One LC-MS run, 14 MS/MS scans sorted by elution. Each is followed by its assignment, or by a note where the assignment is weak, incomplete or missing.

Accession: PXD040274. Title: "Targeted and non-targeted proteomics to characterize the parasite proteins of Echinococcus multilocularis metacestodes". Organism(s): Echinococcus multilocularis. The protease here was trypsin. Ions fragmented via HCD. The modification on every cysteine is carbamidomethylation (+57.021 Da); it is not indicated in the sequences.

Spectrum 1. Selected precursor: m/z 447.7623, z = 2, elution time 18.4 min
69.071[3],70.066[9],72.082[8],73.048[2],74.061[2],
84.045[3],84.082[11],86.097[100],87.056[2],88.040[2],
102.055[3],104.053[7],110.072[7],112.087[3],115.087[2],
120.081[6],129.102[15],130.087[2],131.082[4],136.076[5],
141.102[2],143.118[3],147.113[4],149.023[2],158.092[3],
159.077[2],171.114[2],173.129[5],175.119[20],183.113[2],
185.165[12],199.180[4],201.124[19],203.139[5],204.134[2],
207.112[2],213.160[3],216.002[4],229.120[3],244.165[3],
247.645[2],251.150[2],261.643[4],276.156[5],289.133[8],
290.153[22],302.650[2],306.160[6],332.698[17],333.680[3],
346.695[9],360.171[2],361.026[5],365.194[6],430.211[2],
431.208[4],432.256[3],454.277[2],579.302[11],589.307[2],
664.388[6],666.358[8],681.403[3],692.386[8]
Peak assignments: none
Top hit: not identified

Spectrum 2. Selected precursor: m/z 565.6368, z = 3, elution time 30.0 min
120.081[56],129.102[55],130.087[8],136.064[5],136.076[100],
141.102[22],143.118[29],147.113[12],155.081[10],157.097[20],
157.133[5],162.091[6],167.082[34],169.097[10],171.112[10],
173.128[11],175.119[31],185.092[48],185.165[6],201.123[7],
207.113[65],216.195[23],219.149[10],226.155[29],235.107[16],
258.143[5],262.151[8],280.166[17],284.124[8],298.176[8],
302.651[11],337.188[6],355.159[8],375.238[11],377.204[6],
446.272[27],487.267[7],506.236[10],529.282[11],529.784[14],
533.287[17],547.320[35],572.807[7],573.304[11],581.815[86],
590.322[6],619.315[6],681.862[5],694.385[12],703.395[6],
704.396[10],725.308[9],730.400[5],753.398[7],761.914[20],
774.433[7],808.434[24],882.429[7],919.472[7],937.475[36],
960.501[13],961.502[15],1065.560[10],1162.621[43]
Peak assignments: none
Top hit: none found
Part of the spectrum fits: YAPSIPKENFTALSR (3+), giving 175.12 y1 | 235.11 b2 | 262.15 y2 | 375.24 y3 | 446.27 y4 | 547.32 y5 | 694.39 y6 | 808.43 y7 | 937.48 y8 | 1162.62 y10

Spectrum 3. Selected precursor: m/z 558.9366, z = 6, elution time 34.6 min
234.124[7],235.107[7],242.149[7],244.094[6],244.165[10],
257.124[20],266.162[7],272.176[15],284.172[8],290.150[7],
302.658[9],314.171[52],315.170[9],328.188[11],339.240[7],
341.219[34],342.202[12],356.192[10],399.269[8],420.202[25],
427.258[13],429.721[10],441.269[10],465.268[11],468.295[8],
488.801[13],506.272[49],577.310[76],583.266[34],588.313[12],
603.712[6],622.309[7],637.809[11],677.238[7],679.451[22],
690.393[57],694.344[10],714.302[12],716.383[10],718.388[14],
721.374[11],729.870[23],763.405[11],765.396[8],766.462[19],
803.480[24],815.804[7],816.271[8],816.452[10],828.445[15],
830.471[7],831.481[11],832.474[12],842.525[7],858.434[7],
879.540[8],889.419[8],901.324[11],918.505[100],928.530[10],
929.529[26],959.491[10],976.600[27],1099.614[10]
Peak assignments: none
Top hit: unknown

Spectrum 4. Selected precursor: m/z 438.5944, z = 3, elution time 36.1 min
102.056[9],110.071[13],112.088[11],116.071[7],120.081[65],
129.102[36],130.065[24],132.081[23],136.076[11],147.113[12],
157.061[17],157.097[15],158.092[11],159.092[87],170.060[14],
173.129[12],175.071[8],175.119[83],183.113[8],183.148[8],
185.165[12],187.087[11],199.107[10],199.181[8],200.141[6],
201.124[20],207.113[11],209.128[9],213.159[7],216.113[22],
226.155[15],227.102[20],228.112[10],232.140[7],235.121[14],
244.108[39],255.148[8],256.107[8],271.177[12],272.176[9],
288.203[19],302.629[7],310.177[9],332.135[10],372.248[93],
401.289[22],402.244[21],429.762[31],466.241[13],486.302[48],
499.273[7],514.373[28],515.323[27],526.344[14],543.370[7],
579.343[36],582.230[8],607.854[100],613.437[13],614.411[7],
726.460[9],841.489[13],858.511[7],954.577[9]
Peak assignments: 175.12 y1 +R | 288.20 y2 +I | 543.37 y4 +RV | 372.25 y6^2 +LS | 486.30 y8^2 +DL | 158.09 y1-NH3 | 271.18 y2-NH3 | 526.34 y4-NH3 | 726.46 y6-NH3 | 954.58 y8-NH3 | 102.06 imm(E) | 112.09 imm(R-NH3)
Top hit: GREDLLSRVIR (35%); else GRELDLSRVIR (35%); else something unlisted (30%)
The order of two neighbouring residues is in doubt.

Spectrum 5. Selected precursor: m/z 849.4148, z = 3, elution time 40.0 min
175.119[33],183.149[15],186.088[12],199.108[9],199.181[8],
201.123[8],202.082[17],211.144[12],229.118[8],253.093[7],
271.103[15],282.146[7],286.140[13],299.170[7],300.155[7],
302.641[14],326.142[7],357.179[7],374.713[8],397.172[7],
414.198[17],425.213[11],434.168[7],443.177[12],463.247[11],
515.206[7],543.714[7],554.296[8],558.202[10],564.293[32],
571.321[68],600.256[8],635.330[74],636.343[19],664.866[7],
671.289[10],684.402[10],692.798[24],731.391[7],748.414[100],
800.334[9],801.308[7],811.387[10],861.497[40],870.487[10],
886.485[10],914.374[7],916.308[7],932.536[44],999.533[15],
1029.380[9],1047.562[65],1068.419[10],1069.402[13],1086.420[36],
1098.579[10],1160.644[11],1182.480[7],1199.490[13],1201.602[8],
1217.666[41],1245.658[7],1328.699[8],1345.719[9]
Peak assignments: none
Top hit: not identified

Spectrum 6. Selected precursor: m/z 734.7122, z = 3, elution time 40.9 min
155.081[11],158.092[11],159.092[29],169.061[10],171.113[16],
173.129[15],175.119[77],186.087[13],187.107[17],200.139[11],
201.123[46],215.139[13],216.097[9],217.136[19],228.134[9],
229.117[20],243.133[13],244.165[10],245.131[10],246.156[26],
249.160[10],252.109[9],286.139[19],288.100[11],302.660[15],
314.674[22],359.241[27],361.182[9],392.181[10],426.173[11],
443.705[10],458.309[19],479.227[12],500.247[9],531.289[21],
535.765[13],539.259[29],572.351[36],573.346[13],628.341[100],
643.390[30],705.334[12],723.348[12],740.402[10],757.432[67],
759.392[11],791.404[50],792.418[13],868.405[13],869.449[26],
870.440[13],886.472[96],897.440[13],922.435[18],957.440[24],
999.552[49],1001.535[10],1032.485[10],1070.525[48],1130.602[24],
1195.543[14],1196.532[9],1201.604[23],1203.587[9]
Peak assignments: none
Top hit: no reliable match

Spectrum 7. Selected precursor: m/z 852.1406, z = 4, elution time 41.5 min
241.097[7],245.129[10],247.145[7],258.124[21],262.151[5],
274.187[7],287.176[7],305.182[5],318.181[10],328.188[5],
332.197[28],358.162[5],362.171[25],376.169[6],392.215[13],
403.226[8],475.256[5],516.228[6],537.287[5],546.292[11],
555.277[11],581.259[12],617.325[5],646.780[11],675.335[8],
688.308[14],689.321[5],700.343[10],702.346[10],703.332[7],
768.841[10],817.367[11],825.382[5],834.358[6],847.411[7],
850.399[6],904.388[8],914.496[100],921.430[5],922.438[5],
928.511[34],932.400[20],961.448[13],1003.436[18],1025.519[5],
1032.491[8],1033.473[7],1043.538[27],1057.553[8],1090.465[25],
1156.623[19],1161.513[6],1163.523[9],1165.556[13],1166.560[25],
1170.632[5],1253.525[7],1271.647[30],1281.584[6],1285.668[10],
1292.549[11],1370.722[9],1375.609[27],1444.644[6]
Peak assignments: none
Top hit: unassigned
Part of the spectrum fits: AIFVDLEPTVVDEVR (2+), giving 274.19 y2 | 332.20 b3 | 546.29 b5 | 617.33 y5 | 914.50 y8 | 1043.54 y9 | 1156.62 y10 | 1271.65 y11 | 1370.72 y12

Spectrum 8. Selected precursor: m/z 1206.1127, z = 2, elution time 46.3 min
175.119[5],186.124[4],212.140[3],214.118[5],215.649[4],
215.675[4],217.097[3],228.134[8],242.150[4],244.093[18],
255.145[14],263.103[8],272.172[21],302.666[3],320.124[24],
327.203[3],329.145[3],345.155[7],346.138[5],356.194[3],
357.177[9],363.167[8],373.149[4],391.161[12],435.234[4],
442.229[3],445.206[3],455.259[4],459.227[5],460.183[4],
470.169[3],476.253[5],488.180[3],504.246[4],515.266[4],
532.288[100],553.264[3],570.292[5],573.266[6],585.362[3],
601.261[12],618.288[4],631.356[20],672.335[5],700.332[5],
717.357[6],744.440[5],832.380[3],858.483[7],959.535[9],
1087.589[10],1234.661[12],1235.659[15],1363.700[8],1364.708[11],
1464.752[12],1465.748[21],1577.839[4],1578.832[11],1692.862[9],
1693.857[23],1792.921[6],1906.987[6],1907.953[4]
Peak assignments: none
Top hit: unassigned

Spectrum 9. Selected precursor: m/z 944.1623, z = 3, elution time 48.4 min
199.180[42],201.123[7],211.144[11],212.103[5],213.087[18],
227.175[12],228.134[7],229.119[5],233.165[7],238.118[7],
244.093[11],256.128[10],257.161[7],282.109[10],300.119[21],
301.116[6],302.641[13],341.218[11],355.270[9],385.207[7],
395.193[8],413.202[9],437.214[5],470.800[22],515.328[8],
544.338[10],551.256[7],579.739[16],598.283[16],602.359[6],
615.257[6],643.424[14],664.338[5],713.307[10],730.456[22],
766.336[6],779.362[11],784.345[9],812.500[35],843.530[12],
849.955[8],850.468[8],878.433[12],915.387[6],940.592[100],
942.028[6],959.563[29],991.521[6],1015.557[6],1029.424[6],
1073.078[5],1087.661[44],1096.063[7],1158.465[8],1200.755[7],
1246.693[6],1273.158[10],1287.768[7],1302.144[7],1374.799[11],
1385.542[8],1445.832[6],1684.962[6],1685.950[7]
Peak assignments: none
Top hit: none found

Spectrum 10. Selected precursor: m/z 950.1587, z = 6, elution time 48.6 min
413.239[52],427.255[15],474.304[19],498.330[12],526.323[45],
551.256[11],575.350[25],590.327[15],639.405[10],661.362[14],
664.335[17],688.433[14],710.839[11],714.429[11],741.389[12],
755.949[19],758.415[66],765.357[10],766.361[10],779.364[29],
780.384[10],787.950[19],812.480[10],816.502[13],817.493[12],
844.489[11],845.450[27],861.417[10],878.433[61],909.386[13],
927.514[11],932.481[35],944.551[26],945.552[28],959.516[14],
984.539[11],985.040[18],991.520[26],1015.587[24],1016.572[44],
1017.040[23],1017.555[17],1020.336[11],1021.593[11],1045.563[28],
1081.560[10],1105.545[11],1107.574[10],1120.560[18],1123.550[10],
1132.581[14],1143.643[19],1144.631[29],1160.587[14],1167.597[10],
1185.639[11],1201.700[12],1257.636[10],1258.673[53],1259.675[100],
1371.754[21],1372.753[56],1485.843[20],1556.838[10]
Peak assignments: none
Top hit: no peptide assigned

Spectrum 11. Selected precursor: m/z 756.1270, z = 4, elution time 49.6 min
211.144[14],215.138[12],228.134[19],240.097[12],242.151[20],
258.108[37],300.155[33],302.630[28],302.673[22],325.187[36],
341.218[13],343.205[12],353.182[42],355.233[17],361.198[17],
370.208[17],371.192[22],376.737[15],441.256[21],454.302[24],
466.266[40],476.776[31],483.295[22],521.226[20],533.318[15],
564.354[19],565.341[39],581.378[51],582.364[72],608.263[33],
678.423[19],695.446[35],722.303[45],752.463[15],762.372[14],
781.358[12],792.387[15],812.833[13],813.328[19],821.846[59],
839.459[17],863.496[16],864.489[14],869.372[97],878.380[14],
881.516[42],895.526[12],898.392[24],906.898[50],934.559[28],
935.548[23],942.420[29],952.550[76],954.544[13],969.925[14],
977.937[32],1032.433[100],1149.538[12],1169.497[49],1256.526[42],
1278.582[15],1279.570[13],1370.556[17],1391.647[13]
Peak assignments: none
Top hit: unknown

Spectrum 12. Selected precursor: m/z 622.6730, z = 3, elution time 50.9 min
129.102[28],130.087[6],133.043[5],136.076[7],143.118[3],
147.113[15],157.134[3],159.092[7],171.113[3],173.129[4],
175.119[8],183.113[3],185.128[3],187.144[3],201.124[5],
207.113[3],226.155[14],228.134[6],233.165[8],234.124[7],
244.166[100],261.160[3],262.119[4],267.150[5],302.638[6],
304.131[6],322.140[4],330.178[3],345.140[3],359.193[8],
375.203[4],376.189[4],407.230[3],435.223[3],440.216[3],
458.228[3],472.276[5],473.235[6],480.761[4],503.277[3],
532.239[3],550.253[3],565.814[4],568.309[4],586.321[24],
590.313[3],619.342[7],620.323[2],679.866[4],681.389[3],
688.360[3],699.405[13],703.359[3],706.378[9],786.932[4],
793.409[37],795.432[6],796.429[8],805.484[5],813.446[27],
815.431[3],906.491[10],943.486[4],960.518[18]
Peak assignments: none
Top hit: not identified

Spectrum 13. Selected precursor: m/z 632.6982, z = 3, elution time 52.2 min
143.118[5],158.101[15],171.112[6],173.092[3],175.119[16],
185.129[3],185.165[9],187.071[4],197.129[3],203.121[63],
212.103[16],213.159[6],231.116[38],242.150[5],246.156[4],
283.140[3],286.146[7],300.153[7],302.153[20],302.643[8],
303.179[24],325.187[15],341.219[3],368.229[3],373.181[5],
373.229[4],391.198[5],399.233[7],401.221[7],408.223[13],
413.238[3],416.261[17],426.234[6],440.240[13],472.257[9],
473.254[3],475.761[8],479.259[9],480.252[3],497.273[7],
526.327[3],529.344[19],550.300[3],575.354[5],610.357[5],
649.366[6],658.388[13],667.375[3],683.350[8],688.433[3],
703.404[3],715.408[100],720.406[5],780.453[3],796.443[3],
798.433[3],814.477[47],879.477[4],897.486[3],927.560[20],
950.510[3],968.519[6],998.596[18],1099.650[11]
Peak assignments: none
Top hit: unknown

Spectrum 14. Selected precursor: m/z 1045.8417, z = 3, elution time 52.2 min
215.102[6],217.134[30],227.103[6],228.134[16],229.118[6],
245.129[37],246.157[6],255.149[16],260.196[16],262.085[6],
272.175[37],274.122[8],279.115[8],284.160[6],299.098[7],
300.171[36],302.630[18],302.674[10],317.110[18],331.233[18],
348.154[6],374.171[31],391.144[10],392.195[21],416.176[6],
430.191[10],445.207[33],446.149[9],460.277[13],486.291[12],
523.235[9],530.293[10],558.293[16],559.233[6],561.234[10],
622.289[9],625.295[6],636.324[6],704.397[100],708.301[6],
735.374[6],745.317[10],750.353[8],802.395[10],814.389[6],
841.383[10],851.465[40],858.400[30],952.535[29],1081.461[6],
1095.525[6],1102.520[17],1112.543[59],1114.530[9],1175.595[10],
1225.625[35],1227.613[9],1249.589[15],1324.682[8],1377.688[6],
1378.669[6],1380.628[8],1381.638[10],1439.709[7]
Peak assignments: none
Top hit: unknown